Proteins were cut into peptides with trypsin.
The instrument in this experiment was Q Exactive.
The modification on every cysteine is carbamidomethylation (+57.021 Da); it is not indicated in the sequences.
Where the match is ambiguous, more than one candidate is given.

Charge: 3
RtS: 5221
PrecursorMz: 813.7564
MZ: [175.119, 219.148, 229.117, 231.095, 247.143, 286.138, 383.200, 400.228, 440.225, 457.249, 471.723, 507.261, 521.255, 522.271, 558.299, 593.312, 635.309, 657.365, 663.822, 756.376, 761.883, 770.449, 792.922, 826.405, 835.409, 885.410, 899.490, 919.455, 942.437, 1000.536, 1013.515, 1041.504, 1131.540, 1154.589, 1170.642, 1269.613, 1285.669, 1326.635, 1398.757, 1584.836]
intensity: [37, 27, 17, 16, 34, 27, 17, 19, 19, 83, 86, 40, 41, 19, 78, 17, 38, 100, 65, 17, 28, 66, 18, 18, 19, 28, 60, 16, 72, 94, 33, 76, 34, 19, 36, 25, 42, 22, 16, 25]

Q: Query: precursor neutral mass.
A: 2438.247 Da, found by subtracting 1.00728 from the m/z and multiplying the difference by 3.

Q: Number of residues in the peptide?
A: The peptide has 22 residues.

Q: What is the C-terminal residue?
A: It is arginine (R).

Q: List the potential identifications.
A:
  HRVEAYEGVIDGLTEIVTGPQR - almost certain

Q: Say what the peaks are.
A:
m/z 175.119: y1
m/z 229.117: internal-VE
m/z 231.095: internal-TE
m/z 286.138: internal-EGV
m/z 383.200: y3-NH3
m/z 400.228: y3
m/z 440.225: y4-NH3
m/z 457.249: y4
m/z 471.723: b8++
m/z 521.255: b9++
m/z 522.271: b4
m/z 558.299: y5
m/z 593.312: b5
m/z 635.309: b11++
m/z 657.365: y6
m/z 663.822: b12++
m/z 756.376: b6
m/z 761.883: b14-H2O++
m/z 770.449: y7
m/z 826.405: b15-H2O++
m/z 835.409: b15++
m/z 885.410: b7
m/z 899.490: y8
m/z 942.437: b8
m/z 1000.536: y9
m/z 1013.515: a9
m/z 1041.504: b9
m/z 1154.589: b10
m/z 1170.642: y11
m/z 1269.613: b11
m/z 1285.669: y12
m/z 1326.635: b12
m/z 1398.757: y13

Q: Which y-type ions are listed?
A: y1, y3, y4, y5, y6, y7, y8, y9, y11, y12 and y13.